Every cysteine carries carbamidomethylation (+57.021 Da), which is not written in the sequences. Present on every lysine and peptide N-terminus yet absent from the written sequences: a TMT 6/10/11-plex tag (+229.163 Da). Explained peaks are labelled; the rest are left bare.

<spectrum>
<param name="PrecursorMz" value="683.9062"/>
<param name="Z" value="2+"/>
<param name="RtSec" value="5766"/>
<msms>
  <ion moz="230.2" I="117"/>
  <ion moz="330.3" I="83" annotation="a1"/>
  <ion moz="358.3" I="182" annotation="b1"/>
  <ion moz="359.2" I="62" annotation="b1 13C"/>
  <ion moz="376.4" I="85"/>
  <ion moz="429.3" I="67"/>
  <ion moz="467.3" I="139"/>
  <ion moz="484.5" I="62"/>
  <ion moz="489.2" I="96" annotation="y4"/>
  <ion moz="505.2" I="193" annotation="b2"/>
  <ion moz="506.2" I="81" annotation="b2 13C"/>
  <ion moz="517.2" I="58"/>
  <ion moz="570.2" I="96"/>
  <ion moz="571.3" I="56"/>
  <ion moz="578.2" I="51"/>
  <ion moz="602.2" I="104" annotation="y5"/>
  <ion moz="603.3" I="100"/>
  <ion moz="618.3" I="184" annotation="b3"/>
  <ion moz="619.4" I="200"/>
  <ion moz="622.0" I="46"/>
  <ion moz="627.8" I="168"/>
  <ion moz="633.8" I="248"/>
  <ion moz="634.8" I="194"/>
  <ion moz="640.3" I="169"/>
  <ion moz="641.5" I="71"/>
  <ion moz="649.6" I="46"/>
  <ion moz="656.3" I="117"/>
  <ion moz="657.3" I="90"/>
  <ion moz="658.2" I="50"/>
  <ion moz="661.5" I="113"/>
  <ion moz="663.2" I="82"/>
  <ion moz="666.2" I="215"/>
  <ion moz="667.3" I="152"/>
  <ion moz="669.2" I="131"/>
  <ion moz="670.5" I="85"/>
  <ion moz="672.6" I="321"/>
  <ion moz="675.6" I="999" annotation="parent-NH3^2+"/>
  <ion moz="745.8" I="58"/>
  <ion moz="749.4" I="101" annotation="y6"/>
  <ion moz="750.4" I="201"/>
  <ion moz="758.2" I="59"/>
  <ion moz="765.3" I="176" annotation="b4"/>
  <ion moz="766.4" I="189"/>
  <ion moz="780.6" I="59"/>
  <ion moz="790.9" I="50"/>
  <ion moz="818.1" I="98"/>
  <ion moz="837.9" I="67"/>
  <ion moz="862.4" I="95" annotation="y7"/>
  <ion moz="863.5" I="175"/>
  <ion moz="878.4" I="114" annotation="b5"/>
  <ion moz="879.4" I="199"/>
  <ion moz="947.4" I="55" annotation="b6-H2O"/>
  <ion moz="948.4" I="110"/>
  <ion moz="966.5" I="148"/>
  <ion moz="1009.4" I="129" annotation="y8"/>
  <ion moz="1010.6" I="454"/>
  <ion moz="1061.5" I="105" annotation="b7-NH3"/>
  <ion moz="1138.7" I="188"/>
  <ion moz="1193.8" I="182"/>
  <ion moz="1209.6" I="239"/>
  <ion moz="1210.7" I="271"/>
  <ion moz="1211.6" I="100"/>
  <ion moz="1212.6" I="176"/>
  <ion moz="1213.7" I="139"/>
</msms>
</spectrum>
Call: QFLFLSINR
Confidence: firm
Other candidates: none close
Modifications: only the fixed ones | Elemental formula: C62[13C]4H104N15[15N]O15 | Precursor error: +0.5 ppm | Explained intensity: 30% | Bonds covered: 5 of 8 | Protein: Alpha-1,3/1,6-mannosyltransferase ALG2 (Alg2, Q9DBE8)

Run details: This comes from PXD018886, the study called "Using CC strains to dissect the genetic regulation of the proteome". Sample: Mus musculus. The sample: material: liver; strain: Collaborative Cross inbred strains (mixed); mixed: 10 Collaborative Cross mice of both sexes plus pooled reference channel. The peptides result from digestion with trypsin. How were the spectra acquired? On Orbitrap Fusion Lumos, using CID. The fragment scans are low resolution (about ±0.5 m/z).